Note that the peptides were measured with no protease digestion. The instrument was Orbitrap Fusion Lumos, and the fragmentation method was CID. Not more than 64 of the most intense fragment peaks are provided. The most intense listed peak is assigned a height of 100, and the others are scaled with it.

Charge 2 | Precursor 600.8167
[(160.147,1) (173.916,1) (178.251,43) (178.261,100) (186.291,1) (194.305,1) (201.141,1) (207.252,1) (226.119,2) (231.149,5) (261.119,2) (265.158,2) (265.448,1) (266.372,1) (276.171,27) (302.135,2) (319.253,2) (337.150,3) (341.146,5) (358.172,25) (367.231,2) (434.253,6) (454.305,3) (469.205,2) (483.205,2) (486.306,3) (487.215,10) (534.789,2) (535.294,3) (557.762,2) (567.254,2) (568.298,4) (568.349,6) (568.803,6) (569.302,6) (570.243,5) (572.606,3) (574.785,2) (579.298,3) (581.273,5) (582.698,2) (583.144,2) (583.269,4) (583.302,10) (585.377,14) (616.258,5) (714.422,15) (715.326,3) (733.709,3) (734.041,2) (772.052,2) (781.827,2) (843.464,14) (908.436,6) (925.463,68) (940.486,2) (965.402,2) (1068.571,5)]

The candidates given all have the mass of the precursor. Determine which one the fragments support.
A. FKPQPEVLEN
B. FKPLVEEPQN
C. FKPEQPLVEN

B fits best. For the b and y ions, the match counts are 4 for A, 13 for B and 4 for C.

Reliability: 0.99
Marked peaks: 261.119 y2, 358.172 y3, 487.215 y4, 616.258 y5, 715.326 y6, 925.463 y8, 276.171 b2, 486.306 b4, 585.377 b5, 714.422 b6, 843.464 b7, 1068.571 b9, 534.789 b9²⁺, 341.146 y3-NH3, 469.205 y4-H2O, 908.436 y8-NH3, 568.349 b5-NH3, 226.119 internal PQ, 568.298 internal PLVEE, 535.294 b9²⁺+i